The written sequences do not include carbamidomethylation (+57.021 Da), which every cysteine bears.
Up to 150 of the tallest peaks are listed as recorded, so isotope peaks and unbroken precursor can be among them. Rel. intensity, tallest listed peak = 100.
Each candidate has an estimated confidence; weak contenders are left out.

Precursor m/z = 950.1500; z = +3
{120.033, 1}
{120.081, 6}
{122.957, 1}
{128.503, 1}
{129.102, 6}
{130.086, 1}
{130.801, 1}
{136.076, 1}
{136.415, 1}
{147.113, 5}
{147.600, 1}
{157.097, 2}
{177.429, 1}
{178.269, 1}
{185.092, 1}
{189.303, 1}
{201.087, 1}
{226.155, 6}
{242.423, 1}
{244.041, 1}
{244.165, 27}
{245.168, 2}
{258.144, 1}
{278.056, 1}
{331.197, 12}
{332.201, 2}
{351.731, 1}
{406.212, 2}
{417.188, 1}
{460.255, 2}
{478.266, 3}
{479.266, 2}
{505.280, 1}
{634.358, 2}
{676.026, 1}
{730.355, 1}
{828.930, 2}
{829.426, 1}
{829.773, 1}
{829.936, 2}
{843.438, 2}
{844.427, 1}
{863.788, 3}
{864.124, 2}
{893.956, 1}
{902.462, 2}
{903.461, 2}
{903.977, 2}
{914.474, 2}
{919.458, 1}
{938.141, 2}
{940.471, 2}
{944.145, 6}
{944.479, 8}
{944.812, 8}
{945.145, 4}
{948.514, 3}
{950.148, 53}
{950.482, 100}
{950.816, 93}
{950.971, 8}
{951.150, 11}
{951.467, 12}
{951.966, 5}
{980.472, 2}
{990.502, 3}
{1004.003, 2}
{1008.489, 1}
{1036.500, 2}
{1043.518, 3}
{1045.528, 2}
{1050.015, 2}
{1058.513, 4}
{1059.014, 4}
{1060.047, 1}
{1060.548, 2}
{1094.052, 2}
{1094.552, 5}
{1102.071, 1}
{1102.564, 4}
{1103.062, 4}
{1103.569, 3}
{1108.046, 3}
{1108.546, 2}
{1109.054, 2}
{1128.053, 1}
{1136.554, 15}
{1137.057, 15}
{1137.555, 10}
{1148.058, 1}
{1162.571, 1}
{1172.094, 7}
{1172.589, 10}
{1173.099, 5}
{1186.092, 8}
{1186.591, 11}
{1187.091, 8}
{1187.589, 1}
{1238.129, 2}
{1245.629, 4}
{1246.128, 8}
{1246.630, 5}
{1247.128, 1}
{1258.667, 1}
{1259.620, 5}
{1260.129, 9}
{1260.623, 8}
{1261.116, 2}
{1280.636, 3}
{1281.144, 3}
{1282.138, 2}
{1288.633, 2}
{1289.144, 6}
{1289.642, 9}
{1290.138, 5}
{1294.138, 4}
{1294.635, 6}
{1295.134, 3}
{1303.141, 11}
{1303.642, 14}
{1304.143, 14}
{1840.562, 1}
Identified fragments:
- y(1) +K, 147.11
- y(2) +P, 244.17
- y(3) +S, 331.20
- y(4) +F, 478.27
- y(6) +GV, 634.36
- y(10), 948.51
- y(21)²⁺, 1060.05
- b(3) +MER, 417.19
- b(6) +EAL, 730.36
- b(7) +L, 843.44
- b(8) +A, 914.47
- b(9) +E, 1043.52
- b(15)²⁺, 828.93
- b(20)²⁺, 1058.51
- b(21)²⁺ +V, 1108.05
- b(22)²⁺ +G, 1136.55
- b(23)²⁺ +V, 1186.09
- b(24)²⁺ +F, 1259.62
- b(25)²⁺ +S, 1303.14
- y(1)-H2O, 129.10
- y(1)-NH3, 130.09
- y(2)-H2O, 226.16
- y(3)-H2O²⁺, 157.10
- y(4)-H2O, 460.26
- y(11)-H2O, 1045.53
- b(22)-NH3²⁺, 1128.05
- b(25)-H2O²⁺, 1294.14
- p-H2O³⁺, 944.15
- p³⁺, 950.15
- int. SP, 185.09
- int. EA, 201.09
- int. GTV, 258.14
- immonium F, 120.08
- y(2)+i, 245.17
- y(3)+i, 332.20
- y(4)+i, 479.27
- b(15)²⁺+i, 829.43
- p-H2O³⁺+i, 944.48
- p-H2O³⁺+2i, 944.81
- p-H2O³⁺+3i, 945.15
- p³⁺+i, 950.48
- p³⁺+2i, 950.82
- p³⁺+3i, 951.15
- b(20)²⁺+i, 1059.01
- y(21)²⁺+i, 1060.55
- b(21)²⁺+i, 1108.55
- b(21)²⁺+2i, 1109.05
- b(22)²⁺+i, 1137.06
- b(22)²⁺+2i, 1137.56
- b(23)²⁺+i, 1186.59
- b(23)²⁺+2i, 1187.09
- b(23)²⁺+3i, 1187.59
- b(24)²⁺+i, 1260.13
- b(24)²⁺+2i, 1260.62
- b(24)²⁺+3i, 1261.12
- b(25)-H2O²⁺+i, 1294.64
- b(25)-H2O²⁺+2i, 1295.13
- b(25)²⁺+i, 1303.64
- b(25)²⁺+2i, 1304.14
Candidates:
- MEREALLAEMGVAVREDGGTVGVFSPK | 0.99
Mods: none
Monoisotopic mass: 2847.4259 Da
Bond coverage: 14 of 26
From protein: Kinesin-like protein KIF1C (KIF1C, O43896)
Residues: 470-496

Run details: Protease used: trypsin. Instrument | Orbitrap Fusion.